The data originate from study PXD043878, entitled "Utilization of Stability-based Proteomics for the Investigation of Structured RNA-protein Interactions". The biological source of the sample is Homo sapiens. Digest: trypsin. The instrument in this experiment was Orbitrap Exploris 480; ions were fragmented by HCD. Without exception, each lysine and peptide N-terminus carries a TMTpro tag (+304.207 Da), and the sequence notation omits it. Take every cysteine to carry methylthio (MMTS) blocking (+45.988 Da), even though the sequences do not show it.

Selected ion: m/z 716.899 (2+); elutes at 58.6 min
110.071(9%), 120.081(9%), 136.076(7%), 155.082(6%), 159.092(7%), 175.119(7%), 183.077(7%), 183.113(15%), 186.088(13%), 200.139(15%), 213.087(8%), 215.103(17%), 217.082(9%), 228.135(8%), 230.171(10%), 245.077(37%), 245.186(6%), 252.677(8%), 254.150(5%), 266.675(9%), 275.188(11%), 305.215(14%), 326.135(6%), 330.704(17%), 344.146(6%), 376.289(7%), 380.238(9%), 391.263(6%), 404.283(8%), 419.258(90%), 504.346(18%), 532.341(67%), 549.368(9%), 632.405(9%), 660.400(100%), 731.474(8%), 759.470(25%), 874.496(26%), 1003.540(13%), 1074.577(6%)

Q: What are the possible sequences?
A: NIQVDEANLL [confident]

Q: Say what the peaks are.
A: 245.186 (y2+) | 419.258 (b1+) | 532.341 (b2+) | 660.400 (b3+) | 759.470 (b4+) | 874.496 (b5+) | 1003.540 (b6+) | 1074.577 (b7+) | 391.263 (a1+) | 504.346 (a2+) | 632.405 (a3+) | 731.474 (a4+) | 186.088 (internal AN) | 200.139 (internal QV-CO) | 215.103 (internal VD) | 217.082 (internal DE-CO) | 228.135 (internal QV) | 245.077 (internal DE) | 326.135 (internal VDE-H2O) | 344.146 (internal VDE) | 305.215 (tag ion)

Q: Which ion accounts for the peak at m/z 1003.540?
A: The annotation at m/z 1003.540 is b6+, which stands for the first 6 residues (NIQVDE), charge 1+.

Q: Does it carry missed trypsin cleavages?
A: The peptide contains none.

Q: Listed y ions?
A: y2.